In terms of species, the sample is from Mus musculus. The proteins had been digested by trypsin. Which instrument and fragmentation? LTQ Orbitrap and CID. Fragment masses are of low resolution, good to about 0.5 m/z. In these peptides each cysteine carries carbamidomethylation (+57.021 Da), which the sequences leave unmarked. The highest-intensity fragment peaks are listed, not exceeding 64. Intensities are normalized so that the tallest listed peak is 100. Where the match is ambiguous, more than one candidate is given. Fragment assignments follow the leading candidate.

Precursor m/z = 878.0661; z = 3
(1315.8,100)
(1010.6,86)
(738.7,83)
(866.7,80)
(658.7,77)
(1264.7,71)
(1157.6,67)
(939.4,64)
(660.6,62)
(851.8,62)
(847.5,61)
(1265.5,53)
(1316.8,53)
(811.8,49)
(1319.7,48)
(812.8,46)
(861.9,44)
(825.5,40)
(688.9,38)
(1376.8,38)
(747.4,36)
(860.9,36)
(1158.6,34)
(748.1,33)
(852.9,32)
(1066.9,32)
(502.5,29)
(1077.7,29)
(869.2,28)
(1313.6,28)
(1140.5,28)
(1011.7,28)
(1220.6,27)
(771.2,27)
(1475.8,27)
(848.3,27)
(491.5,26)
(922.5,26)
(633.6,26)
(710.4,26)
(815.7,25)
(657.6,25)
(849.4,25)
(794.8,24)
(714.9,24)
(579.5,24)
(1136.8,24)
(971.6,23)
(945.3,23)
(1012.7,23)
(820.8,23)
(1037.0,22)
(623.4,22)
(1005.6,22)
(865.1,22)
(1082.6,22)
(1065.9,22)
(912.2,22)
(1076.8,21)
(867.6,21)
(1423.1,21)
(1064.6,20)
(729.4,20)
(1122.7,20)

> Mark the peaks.
623.4: y5; 710.4: y6; 825.5: y7; 939.4: y8; 1010.6: y9; 1157.6: y10; 579.5: y10^2; 1313.6: y12; 657.6: y12^2; 771.2: y14^2; 1065.9: y19^2; 1122.7: y20^2; 502.5: b4; 1319.7: b11; 660.6: b11^2; 1376.8: b12; 688.9: b12^2; 1475.8: b13; 738.7: b13^2; 811.8: b14^2; 847.5: b15^2; 1005.6: b18^2; 1136.8: b20^2; 922.5: y8-17; 1064.6: a9; 1220.6: b10 or b22-18^2; 1011.7: y9 13C; 1158.6: y10 13C

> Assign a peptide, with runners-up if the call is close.
QFLISMENEQVGVFANDSDFEGR, probable, 90%

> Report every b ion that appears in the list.
b4, b11, b12, b13, b14, b15, b18 and b20.